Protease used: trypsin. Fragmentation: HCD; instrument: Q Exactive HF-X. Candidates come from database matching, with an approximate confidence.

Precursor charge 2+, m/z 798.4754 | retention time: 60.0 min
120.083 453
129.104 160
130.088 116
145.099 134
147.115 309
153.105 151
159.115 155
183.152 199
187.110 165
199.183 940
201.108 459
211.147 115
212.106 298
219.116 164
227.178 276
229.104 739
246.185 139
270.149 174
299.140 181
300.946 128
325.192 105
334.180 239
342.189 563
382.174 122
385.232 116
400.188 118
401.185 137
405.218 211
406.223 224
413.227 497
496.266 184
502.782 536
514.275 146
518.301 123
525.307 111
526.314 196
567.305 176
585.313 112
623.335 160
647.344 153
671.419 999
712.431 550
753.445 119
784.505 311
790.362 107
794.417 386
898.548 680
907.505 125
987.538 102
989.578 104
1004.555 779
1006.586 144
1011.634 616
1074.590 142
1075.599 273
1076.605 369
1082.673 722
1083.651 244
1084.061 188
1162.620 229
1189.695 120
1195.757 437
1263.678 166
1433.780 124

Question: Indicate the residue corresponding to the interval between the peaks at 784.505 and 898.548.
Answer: The gap comes to 114.043. The residue that fits is asparagine (N), residue mass 114.043.

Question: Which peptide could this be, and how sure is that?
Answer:
1) TAPMLALNLPNTLVK | 99%

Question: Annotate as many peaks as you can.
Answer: 129.104 is y1-H2O+ | 130.088 is y1-NH3+ | 145.099 is a2+ | 147.115 is y1+ | 183.152 is int LP-CO | 201.108 is int PM-CO | 211.147 is int LP | 212.106 is int PN | 229.104 is int PM | 246.185 is y2+ | 270.149 is b3+ | 325.192 is int NLP | 342.189 is int PML | 413.227 is int APML | 496.266 is b5-H2O+ | 514.275 is b5+ | 525.307 is int PNTLV | 526.314 is int PMLAL | 567.305 is b6-H2O+ | 585.313 is b6+ | 671.419 is y6+ | 712.431 is y13++ | 784.505 is y7+ | 898.548 is y8+ | 1011.634 is y9+ | 1082.673 is y10+ | 1195.757 is y11+

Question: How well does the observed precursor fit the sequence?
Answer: With a calculated m/z of 798.4631, the error comes to +15.4 ppm.

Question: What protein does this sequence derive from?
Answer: Oxidoreductase (BTBSAS_20087, A0A2X0S1G7, Brochothrix thermosphacta), residues 36 to 50 (shared; other genes: 1).

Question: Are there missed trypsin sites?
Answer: No missed sites.

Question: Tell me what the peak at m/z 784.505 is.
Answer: m/z 784.505 is identified as y7+, representing the last 7 residues (LPNTLVK), charge 1+.